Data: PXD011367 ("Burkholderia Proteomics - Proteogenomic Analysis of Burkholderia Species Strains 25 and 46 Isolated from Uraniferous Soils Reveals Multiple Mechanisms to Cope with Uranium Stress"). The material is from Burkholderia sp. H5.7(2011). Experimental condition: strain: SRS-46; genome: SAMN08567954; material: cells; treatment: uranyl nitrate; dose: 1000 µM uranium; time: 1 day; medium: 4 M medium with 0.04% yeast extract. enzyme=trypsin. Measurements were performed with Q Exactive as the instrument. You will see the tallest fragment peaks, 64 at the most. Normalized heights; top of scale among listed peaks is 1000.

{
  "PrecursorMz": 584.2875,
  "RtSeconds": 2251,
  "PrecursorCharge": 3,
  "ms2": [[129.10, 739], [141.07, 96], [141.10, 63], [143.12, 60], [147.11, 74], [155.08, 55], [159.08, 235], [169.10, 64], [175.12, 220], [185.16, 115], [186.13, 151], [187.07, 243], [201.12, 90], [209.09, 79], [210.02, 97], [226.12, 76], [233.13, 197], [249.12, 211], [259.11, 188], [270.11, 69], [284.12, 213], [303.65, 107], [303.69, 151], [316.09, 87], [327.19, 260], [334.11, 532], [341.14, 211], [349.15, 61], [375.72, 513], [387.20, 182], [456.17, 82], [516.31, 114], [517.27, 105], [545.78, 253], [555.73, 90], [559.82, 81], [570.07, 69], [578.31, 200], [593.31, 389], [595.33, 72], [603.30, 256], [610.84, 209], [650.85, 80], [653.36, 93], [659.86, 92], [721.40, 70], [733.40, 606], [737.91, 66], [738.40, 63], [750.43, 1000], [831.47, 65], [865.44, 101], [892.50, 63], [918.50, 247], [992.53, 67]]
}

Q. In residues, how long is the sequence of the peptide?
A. 16 residues.

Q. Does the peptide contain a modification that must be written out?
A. Yes: oxidation on M3.

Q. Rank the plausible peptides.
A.
- GEM(ox)IVDGPADPHDILR 0.99

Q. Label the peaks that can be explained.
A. 175.12 [y1] | 516.31 [y4] | 327.19 [y5++] | 750.43 [y6] | 375.72 [y6++] | 865.44 [y7] | 517.27 [y9++] | 545.78 [y10++] | 603.30 [y11++] | 187.07 [b2] | 334.11 [b3] | 733.40 [y6-NH3] | 270.11 [b3-CH4SO] | 316.09 [b3-H2O] | 159.08 [a2] | 141.10 [PA-CO internal] | 155.08 [GP internal] | 169.10 [PA internal] | 226.12 [GPA internal] | 284.12 [PAD internal] | 341.14 [DGPA internal]

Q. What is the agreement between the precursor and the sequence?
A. m/z (calc) = 584.2858; error = +2.9 ppm.

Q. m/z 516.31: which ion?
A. m/z 516.31 is labelled y4, which refers to the last 4 residues (DILR), charge 1+.

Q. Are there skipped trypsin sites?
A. Zero.